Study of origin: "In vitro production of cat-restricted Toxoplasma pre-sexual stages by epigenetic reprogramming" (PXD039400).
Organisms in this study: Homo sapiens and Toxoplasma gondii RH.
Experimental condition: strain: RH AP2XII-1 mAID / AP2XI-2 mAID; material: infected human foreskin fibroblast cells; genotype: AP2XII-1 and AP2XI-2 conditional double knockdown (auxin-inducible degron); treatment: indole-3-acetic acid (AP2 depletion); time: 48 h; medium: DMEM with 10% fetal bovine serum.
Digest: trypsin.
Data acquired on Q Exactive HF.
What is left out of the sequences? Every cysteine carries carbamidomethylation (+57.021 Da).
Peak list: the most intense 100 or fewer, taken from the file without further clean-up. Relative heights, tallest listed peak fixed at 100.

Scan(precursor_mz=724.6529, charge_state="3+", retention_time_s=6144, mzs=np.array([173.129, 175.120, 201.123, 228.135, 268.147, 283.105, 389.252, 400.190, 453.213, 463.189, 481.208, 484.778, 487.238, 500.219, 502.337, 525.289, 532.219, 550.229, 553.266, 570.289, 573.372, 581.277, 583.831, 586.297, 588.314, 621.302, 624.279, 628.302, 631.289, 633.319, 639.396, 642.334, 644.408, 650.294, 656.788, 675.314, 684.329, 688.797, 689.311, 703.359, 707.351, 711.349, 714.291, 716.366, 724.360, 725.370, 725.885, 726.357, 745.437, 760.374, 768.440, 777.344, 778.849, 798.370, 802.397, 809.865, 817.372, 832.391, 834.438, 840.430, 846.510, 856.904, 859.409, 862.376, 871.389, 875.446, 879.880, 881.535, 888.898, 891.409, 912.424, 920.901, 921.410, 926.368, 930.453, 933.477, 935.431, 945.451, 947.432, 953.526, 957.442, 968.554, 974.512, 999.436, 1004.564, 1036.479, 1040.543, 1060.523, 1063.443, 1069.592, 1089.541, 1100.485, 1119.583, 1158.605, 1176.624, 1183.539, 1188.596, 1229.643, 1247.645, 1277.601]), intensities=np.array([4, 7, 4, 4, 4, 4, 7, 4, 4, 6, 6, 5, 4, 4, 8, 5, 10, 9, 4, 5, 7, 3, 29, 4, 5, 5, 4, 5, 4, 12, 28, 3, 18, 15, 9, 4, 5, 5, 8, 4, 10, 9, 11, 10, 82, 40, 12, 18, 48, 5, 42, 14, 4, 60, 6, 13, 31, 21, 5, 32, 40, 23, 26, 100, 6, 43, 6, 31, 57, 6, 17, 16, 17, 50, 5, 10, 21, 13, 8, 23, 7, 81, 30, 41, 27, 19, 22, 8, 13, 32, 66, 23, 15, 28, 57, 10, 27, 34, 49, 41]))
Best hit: LSMGTELEFTHPDM[+15.9949]SSAM[+15.9949]R (very likely)
Formula: C89H142N24O33S3
Precursor mass error: +1.6 ppm
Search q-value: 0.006
Taxon: Toxoplasma gondii
Measured neutral mass: 2170.937 Da
Assigned peaks: 173.129 -> a(2); 175.120 -> y(1); 201.123 -> b(2); 463.189 -> y(4)-NH3; 500.219 -> y(9)-CH4SO++; 532.219 -> y(9)++; 550.229 -> y(5)-NH3; 650.294 -> y(6)-CH4SO; 714.291 -> y(6); 777.344 -> y(13)++; 862.376 -> y(8)-CH4SO; 888.898 -> y(16)-CH4SO++; 920.901 -> y(16)++; 921.410 -> y(16)++ 13C; 926.368 -> y(8); 999.436 -> b(18)++; 1063.443 -> y(9); 1100.485 -> y(10)-CH4SO
Apparently also in the isolation window: VAGMDVELTVEER (2+), giving 228.135 -> b(3); 633.319 -> y(5); 875.446 -> y(7); 974.512 -> y(8); 1089.541 -> y(9); 1277.601 -> y(11)